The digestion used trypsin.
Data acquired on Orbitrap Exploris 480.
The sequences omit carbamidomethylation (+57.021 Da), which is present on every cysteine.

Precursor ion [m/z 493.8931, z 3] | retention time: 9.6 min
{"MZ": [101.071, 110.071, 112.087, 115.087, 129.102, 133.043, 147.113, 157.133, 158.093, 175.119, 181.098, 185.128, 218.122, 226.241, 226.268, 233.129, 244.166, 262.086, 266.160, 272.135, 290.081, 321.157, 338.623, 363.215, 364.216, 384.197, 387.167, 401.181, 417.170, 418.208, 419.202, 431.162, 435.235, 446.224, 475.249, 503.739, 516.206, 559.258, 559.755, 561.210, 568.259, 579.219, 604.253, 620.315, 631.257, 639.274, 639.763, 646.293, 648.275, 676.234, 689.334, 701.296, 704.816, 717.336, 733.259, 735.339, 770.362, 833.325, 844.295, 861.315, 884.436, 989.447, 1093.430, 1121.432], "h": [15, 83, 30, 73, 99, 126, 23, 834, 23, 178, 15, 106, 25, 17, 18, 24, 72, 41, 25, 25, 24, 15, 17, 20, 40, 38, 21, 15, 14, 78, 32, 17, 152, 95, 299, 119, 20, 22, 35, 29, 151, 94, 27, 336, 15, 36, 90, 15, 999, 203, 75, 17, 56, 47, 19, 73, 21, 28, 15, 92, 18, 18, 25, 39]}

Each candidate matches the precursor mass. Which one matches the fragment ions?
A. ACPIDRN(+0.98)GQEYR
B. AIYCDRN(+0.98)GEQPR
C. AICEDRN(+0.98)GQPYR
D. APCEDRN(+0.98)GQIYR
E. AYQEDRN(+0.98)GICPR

C, namely AICEDRN(+0.98)GQPYR. Counting the matched b and y ions gives 2 for A, 4 for B, 11 for C, 2 for D and 4 for E.

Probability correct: 99%
Explained peaks:
ion	m/z
y1	175.119
y3	435.235
y3^2+	218.122
y5	620.315
y6	735.339
y7^2+	446.224
y8^2+	503.739
y9^2+	568.259
y10^2+	648.275
y11^2+	704.816
b2	185.128
y1-NH3	158.093
y2-NH3	321.157
y3-NH3	418.208
y8-NH3	989.447
y9-H2O^2+	559.258
y10-H2O^2+	639.274
y10-NH3^2+	639.763
a2	157.133
int(CE-CO)	262.086
int(DR)	272.135
int(CE)	290.081
int(EDRN(+0.98))	516.206
int(CEDR)	561.210
imm Q	101.071
imm R-NH3	112.087
imm C(cam)	133.043